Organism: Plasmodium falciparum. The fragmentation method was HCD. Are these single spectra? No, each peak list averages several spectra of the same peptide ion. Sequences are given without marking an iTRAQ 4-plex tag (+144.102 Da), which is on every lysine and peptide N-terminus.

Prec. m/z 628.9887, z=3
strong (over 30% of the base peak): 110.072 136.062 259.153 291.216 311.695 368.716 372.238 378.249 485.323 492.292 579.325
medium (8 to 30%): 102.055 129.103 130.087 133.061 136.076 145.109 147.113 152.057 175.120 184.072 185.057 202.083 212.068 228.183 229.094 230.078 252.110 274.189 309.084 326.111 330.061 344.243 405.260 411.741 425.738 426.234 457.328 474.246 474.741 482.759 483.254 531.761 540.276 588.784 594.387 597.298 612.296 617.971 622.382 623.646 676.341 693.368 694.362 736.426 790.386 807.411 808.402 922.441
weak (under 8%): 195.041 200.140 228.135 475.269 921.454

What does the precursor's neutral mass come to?
1883.944 Da, obtained as 3 × (m/z − 1.00728).

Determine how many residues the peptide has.
Residue count: 14.

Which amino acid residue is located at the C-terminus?
Lysine, written K.

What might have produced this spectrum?
1) NIIHNNNNNNSNSK (confidence 99%)

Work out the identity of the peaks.
y1 +K = 291.216, y2 +S = 378.249, y3 +N = 492.292, y4 +S = 579.325, y5 +N = 693.368, y6 +N = 807.411, y7 +N = 921.454, b1 +N = 259.153, b2 +I = 372.238, b3 +I = 485.323, b4 +H = 622.382, b4^2+ = 311.695, b5 +N = 736.426, b5^2+ = 368.716, b6^2+ +N = 425.738, b7^2+ +N = 482.759, y1-17 = 274.189, y3-17 = 475.269, y5-17 = 676.341, y6-17 = 790.386, b7-17^2+ = 474.246, a2 = 344.243, a3 = 457.328, a4 = 594.387, internal-NS-18 = 184.072, internal-NS = 202.083, internal-NN = 229.094, internal-HN = 252.110, imm. H = 110.072, cleaved tag = 145.109, b6^2+ 13C = 426.234, b7-17^2+ 13C = 474.741, y5 13C = 694.362, y6 13C = 808.402

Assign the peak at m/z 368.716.
m/z 368.716 is assigned as b5^2+, that is, the first 5 residues (NIIHN), charge 2+.

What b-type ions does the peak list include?
b1, b2, b3, b4, b5, b6 and b7.

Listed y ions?
y1, y2, y3, y4, y5, y6 and y7.